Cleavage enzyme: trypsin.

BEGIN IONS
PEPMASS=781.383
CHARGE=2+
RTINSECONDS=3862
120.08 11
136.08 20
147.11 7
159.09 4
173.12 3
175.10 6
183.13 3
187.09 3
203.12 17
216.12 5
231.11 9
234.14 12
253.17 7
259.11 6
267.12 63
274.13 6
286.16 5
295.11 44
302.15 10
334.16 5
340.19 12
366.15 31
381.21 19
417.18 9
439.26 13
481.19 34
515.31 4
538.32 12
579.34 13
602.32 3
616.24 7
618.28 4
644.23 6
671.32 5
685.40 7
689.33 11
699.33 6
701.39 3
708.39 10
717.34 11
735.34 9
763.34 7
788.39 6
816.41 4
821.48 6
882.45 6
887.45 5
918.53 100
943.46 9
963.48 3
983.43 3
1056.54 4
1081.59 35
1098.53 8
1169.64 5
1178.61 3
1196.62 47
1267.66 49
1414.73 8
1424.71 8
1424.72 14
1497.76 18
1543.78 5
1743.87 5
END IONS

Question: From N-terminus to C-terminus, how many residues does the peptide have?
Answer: Its length is 13 residues.

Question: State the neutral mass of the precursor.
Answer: 1560.751 Da, calculated as (m/z − 1.00728) × 2.

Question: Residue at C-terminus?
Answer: Lysine [K].

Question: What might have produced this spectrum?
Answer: M[+15.9949]FADYPLEVVFSK (confident, 99%)

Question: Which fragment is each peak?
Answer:
147.11  y1
234.14  y2
381.21  y3
708.39  y6
821.48  y7
918.53  y8
1081.59  y9
1196.62  y10
1267.66  y11
1414.73  y12
295.11  b2
366.15  b3
983.43  b8
1178.61  y10-H2O
231.11  b2-CH4SO
302.15  b3-CH4SO
417.18  b4-CH4SO
267.12  a2
340.19  internal PLE
439.26  internal PLEV
538.32  internal PLEVV
120.08  imm(F)
136.08  imm(Y)

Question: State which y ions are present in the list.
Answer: y1, y2, y3, y6, y7, y8, y9, y10, y11 and y12.

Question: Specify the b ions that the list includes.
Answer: b2, b3 and b8.

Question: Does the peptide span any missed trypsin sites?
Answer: Missed cleavages: none.